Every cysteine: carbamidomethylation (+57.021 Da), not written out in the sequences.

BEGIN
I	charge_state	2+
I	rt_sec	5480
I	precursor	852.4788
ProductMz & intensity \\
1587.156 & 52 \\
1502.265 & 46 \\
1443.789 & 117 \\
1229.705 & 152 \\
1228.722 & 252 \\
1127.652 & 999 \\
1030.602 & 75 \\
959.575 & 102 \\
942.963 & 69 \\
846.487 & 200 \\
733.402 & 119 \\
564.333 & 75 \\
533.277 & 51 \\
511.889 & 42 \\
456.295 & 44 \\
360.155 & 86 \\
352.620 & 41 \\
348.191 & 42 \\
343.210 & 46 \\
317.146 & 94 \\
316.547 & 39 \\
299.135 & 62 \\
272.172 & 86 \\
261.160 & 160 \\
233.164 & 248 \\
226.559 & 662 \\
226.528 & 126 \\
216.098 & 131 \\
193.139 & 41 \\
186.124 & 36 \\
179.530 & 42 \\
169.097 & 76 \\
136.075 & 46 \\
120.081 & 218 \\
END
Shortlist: {"FISQTPAILNYLAPR": 0.50, "FLSQTPAILNYLAPR": 0.50}
The sequence fits with Ile and with Leu.
Observed mass: 1702.943 Da
Peak annotations under the best match: 272.172 -> y2 +PR, 343.210 -> y3 +A, 456.295 -> y4 +L, 733.402 -> y6 +NY, 846.487 -> y7 +L, 959.575 -> y8 +I, 1030.602 -> y9 +A, 1127.652 -> y10 +P, 564.333 -> y10^2, 1228.722 -> y11 +T, 1443.789 -> y13 +SQ, 261.160 -> b2 +FI, 348.191 -> b3 +S, 233.164 -> a2, 169.097 -> PA internal, 216.098 -> SQ internal, 299.135 -> SQT-18 internal, 317.146 -> SQT internal, 120.081 -> immonium F, 136.075 -> immonium Y

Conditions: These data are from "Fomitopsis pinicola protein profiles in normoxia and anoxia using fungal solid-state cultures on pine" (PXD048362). This sample is of Fomitopsis pinicola origin. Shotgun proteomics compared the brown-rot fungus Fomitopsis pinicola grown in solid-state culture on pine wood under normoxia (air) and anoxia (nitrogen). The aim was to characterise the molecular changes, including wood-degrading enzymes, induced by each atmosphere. Proteins were cut into peptides with trypsin. The experiment used Orbitrap Exploris 480 as its mass spectrometer.